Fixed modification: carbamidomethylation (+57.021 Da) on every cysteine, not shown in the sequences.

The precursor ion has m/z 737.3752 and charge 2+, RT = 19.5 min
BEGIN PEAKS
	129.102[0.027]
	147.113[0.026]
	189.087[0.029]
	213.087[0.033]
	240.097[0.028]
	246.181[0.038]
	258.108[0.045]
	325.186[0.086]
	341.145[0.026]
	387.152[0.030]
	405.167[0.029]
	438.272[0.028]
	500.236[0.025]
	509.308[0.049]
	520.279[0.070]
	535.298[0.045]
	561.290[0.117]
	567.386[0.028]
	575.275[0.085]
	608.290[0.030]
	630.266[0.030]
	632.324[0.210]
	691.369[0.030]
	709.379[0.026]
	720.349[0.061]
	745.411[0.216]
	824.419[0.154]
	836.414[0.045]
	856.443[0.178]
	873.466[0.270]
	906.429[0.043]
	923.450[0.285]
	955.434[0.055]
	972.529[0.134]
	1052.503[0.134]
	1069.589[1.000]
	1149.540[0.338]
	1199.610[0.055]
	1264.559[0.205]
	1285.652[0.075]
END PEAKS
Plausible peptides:
1. TSSEPVQLAAEDVK (0.99)
Modified residues: none | Formula: C62H104N16O25 | Calculated mass: 1472.7359 Da | Precursor mass error: -0.0 ppm | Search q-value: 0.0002 | Source protein: PCI domain-containing protein (PPAR00522_LOCUS6434, A0A7S0UV71) | Residues: 112-125 | Precursor neutral mass: 1472.736 Da | Residues the ladder does not order: T1-S2, S3-E4, A10-D12
Labelled peaks: 1069.589 is y10, 873.466 is y8, 745.411 is y7, 632.324 is y6, 856.443 is y8-NH3, 824.419 is b8-H2O, 972.529 is y9, 561.290 is y5, 325.186 is int. PVQ, 1285.652 is y12, 509.308 is int. PVQLA, 258.108 is b3-H2O, 535.298 is y10²⁺, 246.181 is y2, 387.152 is b4-H2O, 405.167 is b4, 189.087 is b2, 438.272 is int. PVQL, 129.102 is y1-H2O, 147.113 is y1
Probably co-isolated: LPDPESTTNPEFK (2+), giving 520.279 is y4, 836.414 is y7, 923.450 is y8, 955.434 is b9, 1149.540 is y10

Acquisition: The material is from Polytomella sp. SAG 198.80. The study asks which metabolic pathways let the non-photosynthetic green alga Polytomella sp. assimilate butyrate, a volatile fatty acid found in dark fermentation effluents. Cells were grown on acetate or butyrate at 1 gC/L, sampled in exponential phase and compared by label-free quantitative proteomics, with three biological replicates per carbon source. Protein cleavage by trypsin. MS instrument: Q Exactive HF.